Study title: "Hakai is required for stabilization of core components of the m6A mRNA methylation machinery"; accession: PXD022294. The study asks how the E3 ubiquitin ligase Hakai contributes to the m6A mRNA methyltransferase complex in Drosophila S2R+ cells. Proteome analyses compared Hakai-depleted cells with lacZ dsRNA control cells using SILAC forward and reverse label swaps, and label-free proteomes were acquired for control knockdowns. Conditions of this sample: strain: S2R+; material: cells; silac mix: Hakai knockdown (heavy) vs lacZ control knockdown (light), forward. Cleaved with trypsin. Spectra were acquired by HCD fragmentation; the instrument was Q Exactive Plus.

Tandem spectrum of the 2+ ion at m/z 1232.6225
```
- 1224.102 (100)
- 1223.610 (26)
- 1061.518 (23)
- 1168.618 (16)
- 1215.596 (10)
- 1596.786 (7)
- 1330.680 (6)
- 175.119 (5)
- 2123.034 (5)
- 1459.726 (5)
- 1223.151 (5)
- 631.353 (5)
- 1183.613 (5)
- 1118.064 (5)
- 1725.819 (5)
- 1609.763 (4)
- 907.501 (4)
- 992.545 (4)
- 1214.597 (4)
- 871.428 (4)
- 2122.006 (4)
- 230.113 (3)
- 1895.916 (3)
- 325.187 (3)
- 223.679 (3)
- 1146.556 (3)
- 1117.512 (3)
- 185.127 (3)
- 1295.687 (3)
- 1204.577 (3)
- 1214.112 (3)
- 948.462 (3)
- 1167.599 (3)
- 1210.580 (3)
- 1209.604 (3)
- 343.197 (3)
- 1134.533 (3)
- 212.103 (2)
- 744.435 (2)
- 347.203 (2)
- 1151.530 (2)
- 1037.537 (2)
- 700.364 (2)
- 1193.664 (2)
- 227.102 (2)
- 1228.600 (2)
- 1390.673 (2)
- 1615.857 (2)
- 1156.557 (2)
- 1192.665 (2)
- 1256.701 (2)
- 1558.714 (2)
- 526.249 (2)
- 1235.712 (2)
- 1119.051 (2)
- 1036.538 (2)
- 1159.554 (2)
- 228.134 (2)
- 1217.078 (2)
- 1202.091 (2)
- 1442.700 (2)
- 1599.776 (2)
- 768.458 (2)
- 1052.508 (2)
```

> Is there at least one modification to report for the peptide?
Nope.

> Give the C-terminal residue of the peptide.
Residue: arginine (R).

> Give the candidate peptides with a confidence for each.
1. QTLPEGIEHEFFEYLGNLTAR	0.90

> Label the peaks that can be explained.
175.119 (y(1)); 347.203 (y(3)); 631.353 (y(6)); 744.435 (y(7)); 907.501 (y(8)); 1036.538 (y(9)); 1183.613 (y(10)); 1330.680 (y(11)); 1459.726 (y(12)); 1596.786 (y(13)); 1725.819 (y(14)); 1895.916 (y(16)); 948.462 (y(16)^2+); 2122.006 (y(18)); 1061.518 (y(18)^2+); 1118.064 (y(19)^2+); 230.113 (b(2)); 343.197 (b(3)); 1134.533 (b(10)); 1442.700 (y(12)-NH3); 1052.508 (y(18)-H2O^2+); 1159.554 (y(20)-H2O^2+); 212.103 (b(2)-H2O); 325.187 (b(3)-H2O); 1117.512 (b(10)-NH3); 1223.610 (prec-H2O^2+); 1224.102 (prec-NH3^2+); 227.102 (internal PE); 228.134 (internal NL); 526.249 (internal PEGIE)

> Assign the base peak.
The signal at m/z 1224.102 is annotated prec-NH3^2+: the whole peptide after loss of ammonia.

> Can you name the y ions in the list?
y1, y3, y6, y7, y8, y9, y10, y11, y12, y13, y14, y16, y18 and y19.

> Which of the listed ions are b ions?
b2, b3 and b10.